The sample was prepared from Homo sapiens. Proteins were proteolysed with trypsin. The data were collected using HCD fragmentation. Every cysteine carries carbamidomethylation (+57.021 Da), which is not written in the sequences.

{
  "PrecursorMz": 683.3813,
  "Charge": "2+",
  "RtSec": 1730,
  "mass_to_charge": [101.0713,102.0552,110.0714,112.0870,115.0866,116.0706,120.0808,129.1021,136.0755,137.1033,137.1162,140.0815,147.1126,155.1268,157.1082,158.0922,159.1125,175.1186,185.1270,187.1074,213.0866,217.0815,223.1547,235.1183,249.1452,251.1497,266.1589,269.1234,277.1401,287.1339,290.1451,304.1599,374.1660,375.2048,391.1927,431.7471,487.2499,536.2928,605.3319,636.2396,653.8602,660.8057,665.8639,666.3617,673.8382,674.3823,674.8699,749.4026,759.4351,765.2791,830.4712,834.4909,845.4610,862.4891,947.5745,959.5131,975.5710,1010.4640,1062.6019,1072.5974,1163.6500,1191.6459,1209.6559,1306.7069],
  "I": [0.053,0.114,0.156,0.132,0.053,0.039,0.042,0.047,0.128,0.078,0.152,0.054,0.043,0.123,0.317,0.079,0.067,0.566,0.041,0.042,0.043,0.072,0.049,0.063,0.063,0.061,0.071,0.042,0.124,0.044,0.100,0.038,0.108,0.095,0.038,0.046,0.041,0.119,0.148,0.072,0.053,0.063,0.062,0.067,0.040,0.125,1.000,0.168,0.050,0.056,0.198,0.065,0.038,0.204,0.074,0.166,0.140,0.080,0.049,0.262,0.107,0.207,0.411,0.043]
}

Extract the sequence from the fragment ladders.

Precursor record: m/z 683.3813 | charge 2+ | neutral mass 1364.748 Da.

The y-ion series, read from the C-terminus, with a start of 19.018 (water plus a proton):
y1 175.1186: +156.1008 = R
y2 304.1599: +129.0413 = E
y3 391.1927: +87.0328 = S
y(n) 759.4351: +368.2424 = a gap (residues unknown)
y(n) 830.4712: +71.0361 = A
y(n) 959.5131: +129.0419 = E
y(n) 1072.5974: +113.0843 = L/I
y(n) 1209.6559: +137.0585 = H
Last y -> MH+ (whole peptide): 156.10 = R

b ladder as read from the N-terminus, with a proton (1.007) as the base:
b(n) 536.2928: +535.2855 = a gap (residues unknown)
b(n) 749.4026: +213.1098 = a mass that would fit G + R, or N + V
b(n) 862.4891: +113.0865 = L/I
b(n) 975.5710: +113.0819 = L/I
b(n) 1062.6019: +87.0309 = S
b(n) 1191.6459: +129.0440 = E
Subtract the last b ion from the whole peptide (MH+, less water): 156.10 = R

b 749.4026 plus y 759.4351 differs from the neutral mass plus two protons by 142.08 = maybe A + A

Putting the steps together: RHLEA<142.08>LLSER. This is not a full sequence. Read L as L or I.

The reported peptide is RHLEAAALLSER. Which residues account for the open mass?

AA accounts for the 142.08 gap (calc. 142.074).
The peptide's calculated mass is 1364.752 Da.

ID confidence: 0.99
Marked peaks: 175.1186 (y1 +R), 304.1599 (y2 +E), 391.1927 (y3 +S), 759.4351 (y7), 830.4712 (y8 +A), 959.5131 (y9 +E), 1072.5974 (y10 +L), 1209.6559 (y11 +H), 605.3319 (y11^2+), 536.2928 (b4), 749.4026 (b7 +AAA), 375.2048 (b7^2+), 862.4891 (b8 +L), 431.7471 (b8^2+), 975.5710 (b9 +L), 1062.6019 (b10 +S), 1191.6459 (b11 +E), 157.1082 (y1-H2O), 158.0922 (y1-NH3), 287.1339 (y2-NH3), 374.1660 (y3-NH3), 487.2499 (y4-NH3), 277.1401 (b2-NH3), 845.4610 (b8-NH3), 834.4909 (a8), 947.5745 (a9), 1163.6500 (a11), 674.3823 (p-H2O^2+), 674.8699 (p-NH3^2+), 185.1270 (int(AL)), 217.0815 (int(SE)), 223.1547 (int(HL-CO)), 251.1497 (int(HL)), 102.0552 (E immonium), 110.0714 (H immonium), 112.0870 (R-NH3 immonium)